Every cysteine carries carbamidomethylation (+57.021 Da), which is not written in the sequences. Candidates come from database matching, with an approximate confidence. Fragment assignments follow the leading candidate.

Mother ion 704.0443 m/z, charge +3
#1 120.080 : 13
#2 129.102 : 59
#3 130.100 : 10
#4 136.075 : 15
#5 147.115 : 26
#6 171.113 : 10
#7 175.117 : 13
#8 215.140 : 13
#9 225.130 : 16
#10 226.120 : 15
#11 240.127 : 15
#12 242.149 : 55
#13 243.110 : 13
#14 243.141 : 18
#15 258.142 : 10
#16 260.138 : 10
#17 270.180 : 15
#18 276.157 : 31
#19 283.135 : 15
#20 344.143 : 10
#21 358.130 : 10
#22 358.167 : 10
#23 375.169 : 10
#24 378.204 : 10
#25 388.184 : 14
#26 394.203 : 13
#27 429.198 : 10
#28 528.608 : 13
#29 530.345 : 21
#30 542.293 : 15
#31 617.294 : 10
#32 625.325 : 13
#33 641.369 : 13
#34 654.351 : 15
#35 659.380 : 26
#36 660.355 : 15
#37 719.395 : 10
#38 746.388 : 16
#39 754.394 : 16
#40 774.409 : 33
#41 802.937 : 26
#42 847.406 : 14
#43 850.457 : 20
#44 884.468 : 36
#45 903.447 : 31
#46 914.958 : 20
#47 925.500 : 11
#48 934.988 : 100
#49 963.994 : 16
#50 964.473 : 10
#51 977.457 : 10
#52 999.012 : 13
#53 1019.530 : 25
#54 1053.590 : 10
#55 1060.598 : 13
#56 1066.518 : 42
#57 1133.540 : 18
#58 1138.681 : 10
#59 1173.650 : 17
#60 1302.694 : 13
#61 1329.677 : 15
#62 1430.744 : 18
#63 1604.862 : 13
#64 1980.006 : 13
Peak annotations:
- y1 +K, 147.115
- y2 +E, 276.157
- y8, 1019.530
- y12 2+, 746.388
- y13 +L, 1604.862
- y13 2+, 802.937
- y14 2+ +Y, 884.468
- y15 2+ +T, 934.988
- y16 2+ +Q, 999.012
- b2 +IQ, 242.149
- y1-H2O, 129.102
- y2-H2O, 258.142
- y16-NH3, 1980.006
- TYL internal, 378.204
- immonium Y, 136.075
Plausible peptides:
  IQTYLQSTRPIIEQYEK (99%)
Chemical formula: C95H152N24O30 | Calculated monoisotopic mass: 2109.1106 Da | Precursor error: +0.2 ppm | Cleavages seen: 8 of 16 | Precursor neutral mass: 2109.111 Da

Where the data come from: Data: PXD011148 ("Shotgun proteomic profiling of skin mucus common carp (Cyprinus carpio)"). Organism: Cyprinus carpio. The sample: material: skin mucus; treatment: Ichthyophthirius multifiliis exposure by cohabitation; time: 9 days post-exposure; group: exposed 9 days. Digest: trypsin. Instrument used: TripleTOF 5600.